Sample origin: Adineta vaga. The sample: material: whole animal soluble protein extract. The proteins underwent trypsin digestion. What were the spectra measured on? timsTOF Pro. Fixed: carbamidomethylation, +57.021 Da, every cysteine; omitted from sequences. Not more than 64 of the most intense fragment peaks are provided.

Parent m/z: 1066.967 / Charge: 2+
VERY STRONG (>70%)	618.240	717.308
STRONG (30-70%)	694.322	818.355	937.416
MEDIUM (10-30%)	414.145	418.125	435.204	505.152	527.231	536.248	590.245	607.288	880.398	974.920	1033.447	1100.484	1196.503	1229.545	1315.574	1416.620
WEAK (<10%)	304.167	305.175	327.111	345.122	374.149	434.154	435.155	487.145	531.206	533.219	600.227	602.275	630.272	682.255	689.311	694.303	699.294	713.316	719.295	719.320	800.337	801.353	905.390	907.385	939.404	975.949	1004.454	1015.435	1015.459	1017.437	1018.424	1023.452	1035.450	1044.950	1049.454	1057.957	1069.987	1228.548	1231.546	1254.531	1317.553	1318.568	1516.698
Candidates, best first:
1) SPCCIVTSQYGWSATMER - high
Chemical formula: C89H137N25O30S3; Intensity explained: 81%; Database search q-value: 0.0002; Residues the ladder does not order: E17-R18
Fragment assignments: [(304.167, "y2"), (327.111, "b3-H2O"), (345.122, "b3"), (418.125, "PCC internal"), (434.154, "CCI internal"), (435.204, "y3"), (487.145, "b4-H2O"), (505.152, "b4"), (531.206, "PCCI internal"), (533.219, "CCIV internal"), (536.248, "y4"), (590.245, "a5"), (600.227, "b5-H2O"), (607.288, "y5"), (618.240, "b5"), (630.272, "PCCIV internal"), (689.311, "a6"), (694.322, "y6"), (699.294, "b6-H2O"), (717.308, "b6"), (800.337, "b7-H2O"), (818.355, "b7"), (880.398, "y7"), (905.390, "b8"), (937.416, "y8"), (974.920, "y16++"), (1015.435, "b9-H2O"), (1023.452, "y17++"), (1033.447, "b9"), (1057.957, "p-H2O++"), (1100.484, "y9"), (1196.503, "b10"), (1228.548, "y10"), (1229.545, "y10 13C"), (1315.574, "y11"), (1416.620, "y12")]